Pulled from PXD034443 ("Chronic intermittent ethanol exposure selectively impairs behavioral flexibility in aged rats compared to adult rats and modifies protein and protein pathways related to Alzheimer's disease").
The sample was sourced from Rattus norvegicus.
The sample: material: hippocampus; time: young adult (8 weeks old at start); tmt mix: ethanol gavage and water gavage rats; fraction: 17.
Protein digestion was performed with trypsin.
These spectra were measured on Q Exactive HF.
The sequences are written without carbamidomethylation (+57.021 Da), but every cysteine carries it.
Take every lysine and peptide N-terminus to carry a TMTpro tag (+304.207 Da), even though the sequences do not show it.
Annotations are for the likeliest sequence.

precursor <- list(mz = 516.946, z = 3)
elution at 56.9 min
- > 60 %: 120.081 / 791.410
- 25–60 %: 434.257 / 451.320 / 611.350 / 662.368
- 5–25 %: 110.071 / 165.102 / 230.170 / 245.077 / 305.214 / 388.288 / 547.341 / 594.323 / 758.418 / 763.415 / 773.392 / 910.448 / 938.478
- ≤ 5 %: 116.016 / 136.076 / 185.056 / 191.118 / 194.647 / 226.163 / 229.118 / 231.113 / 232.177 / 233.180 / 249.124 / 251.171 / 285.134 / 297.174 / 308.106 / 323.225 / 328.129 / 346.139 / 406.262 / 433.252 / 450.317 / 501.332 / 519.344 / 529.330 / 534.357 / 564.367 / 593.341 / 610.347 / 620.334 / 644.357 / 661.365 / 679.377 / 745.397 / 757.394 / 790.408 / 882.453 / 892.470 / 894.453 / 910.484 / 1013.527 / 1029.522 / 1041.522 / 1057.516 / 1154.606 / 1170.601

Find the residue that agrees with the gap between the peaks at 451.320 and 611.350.
The gap equals 160.030 and corresponds to cysteine (C) with carbamidomethylation, which has a residue mass of 160.031.

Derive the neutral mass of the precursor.
The expression (m/z − 1.00728) × 3 evaluates to 1547.816 Da.

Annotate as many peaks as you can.
y1 +K (451.32), y1 2+ (226.16), y2 +C (611.35), y3 +F (758.42), b1 +E (434.26), b2 +I (547.34), b3 +D (662.37), b4 +E (791.41), b5 +F (938.48), y2-H2O (593.34), y2-NH3 (594.32), b2-H2O (529.33), b3-H2O (644.36), b4-H2O (773.39), a1 (406.26), a2 (519.34), a4 (763.42), a5 (910.48), internal-ID (229.12), internal-DE (245.08), internal-FC (308.11), imm(F) (120.08), whole tag (305.21)

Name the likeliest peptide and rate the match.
{"EIDEFCK": "confident, 99%"}
Probable co-eluting peptide: EWHHFLVVNM[+15.9949]K, 4+, precursor 516.79. Ions: b2 (620.33), b3 (757.39), b4 (894.45), b5 (1041.52), b6 (1154.61)